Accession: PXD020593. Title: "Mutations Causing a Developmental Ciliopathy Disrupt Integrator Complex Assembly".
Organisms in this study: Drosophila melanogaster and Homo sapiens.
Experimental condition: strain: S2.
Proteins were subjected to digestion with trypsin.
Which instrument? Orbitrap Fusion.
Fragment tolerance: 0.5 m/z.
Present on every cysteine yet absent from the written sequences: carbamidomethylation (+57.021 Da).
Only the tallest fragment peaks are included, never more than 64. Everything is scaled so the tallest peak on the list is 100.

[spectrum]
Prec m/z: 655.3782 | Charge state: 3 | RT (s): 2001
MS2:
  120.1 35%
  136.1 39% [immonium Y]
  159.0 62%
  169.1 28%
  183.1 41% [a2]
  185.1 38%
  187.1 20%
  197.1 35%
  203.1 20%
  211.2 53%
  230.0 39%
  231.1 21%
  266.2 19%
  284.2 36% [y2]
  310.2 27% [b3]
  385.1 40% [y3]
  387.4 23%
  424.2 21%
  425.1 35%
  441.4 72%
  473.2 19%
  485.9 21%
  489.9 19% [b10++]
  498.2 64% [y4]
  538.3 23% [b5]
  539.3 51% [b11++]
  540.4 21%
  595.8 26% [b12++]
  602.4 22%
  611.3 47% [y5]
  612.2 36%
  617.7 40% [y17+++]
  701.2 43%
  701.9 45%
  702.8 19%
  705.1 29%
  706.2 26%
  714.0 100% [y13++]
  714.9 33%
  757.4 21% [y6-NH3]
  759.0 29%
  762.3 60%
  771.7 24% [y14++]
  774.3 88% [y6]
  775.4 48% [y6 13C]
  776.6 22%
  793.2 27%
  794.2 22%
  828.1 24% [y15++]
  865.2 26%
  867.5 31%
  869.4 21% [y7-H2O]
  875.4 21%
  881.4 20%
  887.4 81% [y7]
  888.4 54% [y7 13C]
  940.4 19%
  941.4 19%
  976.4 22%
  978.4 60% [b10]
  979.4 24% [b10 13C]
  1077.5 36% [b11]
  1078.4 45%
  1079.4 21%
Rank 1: LPVIDPATGNVLYILTHK
Confidence: about even
Also possible: LPVIDPISGNALYILTHK (less likely)
Observed mass: 1963.113 Da